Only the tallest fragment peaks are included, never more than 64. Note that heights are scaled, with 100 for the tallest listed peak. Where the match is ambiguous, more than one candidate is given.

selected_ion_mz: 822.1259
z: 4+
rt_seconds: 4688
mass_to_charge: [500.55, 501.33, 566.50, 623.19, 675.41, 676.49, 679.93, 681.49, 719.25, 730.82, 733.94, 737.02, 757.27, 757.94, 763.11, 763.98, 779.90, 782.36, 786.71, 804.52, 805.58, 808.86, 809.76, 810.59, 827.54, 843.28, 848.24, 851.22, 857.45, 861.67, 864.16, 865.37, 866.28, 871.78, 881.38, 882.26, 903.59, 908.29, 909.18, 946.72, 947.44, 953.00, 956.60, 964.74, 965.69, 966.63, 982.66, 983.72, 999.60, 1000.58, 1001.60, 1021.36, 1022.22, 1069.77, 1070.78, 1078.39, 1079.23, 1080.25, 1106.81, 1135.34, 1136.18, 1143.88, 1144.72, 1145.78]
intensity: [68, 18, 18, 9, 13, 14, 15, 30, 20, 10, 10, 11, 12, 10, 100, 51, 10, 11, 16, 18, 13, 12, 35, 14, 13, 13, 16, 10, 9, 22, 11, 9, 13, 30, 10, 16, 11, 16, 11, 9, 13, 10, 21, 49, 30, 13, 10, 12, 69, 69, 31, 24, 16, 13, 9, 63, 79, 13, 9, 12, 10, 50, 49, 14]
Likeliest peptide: ADNNFNKEQQN[Deamidated]AFYEILNMPN[Deamidated]LNEEQR
Conf.: doubtful
Runners-up: ADNNFNKEQQ[Deamidated]NAFYEILNMPN[Deamidated]LNEEQR [doubtful]; ADNNFNKEQQN[Deamidated]AFYEILN[Deamidated]MPNLNEEQR [doubtful]; ADNNFNKEQ[Deamidated]QNAFYEILNMPN[Deamidated]LNEEQR [doubtful]
Too few site-determining ions to place the modification firmly.
Observed mass: 3284.474 Da
Peak annotations, taking the likeliest candidate: 675.41 -> y5; 843.28 -> b14^2+; 903.59 -> y7; 964.74 -> b16^2+; 1000.58 -> y8; 1001.60 -> y8 13C; 1078.39 -> b18^2+; 1143.88 -> b19^2+

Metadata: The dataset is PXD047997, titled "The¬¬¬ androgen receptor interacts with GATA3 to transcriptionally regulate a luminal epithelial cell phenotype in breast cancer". Species: Homo sapiens. Experimental condition: material: breast cancer cell line chromatin; extract: chromatin immunoprecipitation (RIME). Digested with trypsin. The instrument was LTQ Orbitrap Velos, and the fragmentation method was CID. Fragment tolerance: 0.5 m/z.